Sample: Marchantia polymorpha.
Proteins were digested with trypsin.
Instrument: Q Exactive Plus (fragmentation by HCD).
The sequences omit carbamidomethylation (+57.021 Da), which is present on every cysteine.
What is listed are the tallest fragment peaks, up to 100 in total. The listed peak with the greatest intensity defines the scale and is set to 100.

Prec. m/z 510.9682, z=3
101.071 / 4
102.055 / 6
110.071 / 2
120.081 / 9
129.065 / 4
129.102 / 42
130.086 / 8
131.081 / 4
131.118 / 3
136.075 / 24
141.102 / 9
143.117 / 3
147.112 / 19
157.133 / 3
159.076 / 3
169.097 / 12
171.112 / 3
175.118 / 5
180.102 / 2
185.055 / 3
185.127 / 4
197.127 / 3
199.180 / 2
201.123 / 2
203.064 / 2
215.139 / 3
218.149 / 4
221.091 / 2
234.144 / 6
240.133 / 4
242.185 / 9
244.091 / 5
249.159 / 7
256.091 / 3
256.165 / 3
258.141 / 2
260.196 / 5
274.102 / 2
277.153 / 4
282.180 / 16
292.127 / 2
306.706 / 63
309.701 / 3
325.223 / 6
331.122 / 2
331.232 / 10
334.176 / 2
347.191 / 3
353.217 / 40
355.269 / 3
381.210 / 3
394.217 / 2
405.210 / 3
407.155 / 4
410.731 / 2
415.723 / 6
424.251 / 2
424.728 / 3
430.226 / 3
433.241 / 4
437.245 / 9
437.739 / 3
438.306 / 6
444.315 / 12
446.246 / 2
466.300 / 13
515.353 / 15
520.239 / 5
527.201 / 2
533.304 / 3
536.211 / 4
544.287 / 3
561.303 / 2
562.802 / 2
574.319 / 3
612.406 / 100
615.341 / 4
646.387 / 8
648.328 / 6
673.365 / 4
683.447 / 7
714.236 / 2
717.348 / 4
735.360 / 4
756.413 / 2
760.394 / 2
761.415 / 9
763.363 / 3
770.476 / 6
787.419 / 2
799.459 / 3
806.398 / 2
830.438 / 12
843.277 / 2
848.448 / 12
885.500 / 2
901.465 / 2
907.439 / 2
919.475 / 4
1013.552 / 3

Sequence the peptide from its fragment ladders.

The precursor's neutral mass is 1529.883 Da, given m/z 510.9682 and charge 3+.

y series, read from the C-terminus, starting from water plus a proton (19.018):
y1 147.112: +128.094 = K
y2 260.196: +113.084 = L/I
y3 331.232: +71.036 = A
y4 444.315: +113.083 = L/I
y5 515.353: +71.038 = A
y6 612.406: +97.053 = P
y7 683.447: +71.041 = A
y8 770.476: +87.029 = S
y9 885.500: +115.024 = D
y? 1013.552: +128.052 = maybe Q, or A + G; order not shown
The whole peptide (MH+) lies 517.34 above the last y ion, matching a gap, left open

b series, N-terminal residue first, counted from a proton (1.007):
b2 242.185: +241.178 = maybe K + L/I; order not shown
b3 355.269: +113.084 = L/I
b? 646.387: +291.118 = maybe Q + Y; order not shown
b? 761.415: +115.028 = D
b? 848.448: +87.033 = S
b? 919.475: +71.027 = A

Joining the ladders at b 355.269 and y 1013.552: 163.08 = Y

Reading, N- to C-terminus: (241.178 Da)LY(128.052 Da)DSAPALALK (unresolved stretches are given as masses). Leu and Ile weigh the same, so both are written L.

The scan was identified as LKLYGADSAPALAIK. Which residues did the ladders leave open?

241.178 Da is LK, whose residues add up to 241.179.
128.052 Da is GA, whose residues add up to 128.059.
The whole peptide comes to 1529.882 Da, against 1529.883 measured.

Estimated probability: 99%
Labelled peaks: 147.112 [y1+]; 260.196 [y2+]; 331.232 [y3+]; 444.315 [y4+]; 515.353 [y5+]; 612.406 [y6+]; 306.706 [y6++]; 683.447 [y7+]; 770.476 [y8+]; 885.500 [y9+]; 1013.552 [y11+]; 242.185 [b2+]; 355.269 [b3+]; 646.387 [b6+]; 761.415 [b7+]; 381.210 [b7++]; 848.448 [b8+]; 424.728 [b8++]; 919.475 [b9+]; 544.287 [b11++]; 129.102 [y1-H2O+]; 130.086 [y1-NH3+]; 830.438 [b8-H2O+]; 415.723 [b8-H2O++]; 901.465 [b9-H2O+]; 101.071 [GA-CO internal]; 129.065 [GA internal]; 131.081 [SA-CO internal]; 141.102 [AP-CO internal]; 157.133 [AL-CO internal]; 159.076 [SA internal]; 169.097 [AP internal]; 185.055 [DS-H2O internal]; 185.127 [AL internal]; 203.064 [DS internal]; 221.091 [YG internal]; 240.133 [APA internal]; 244.091 [GAD internal]; 249.159 [LY-CO internal]; 256.091 [ADS-H2O internal]; 256.165 [ALA internal]; 274.102 [ADS internal]; 277.153 [LY internal]; 282.180 [PAL internal]; 292.127 [YGA internal]; 331.122 [GADS internal]; 334.176 [LYG internal]; 353.217 [APAL internal]; 405.210 [LYGA internal]; 407.155 [YGAD internal]; 466.300 [PALAI internal]; 136.075 [imm. Y]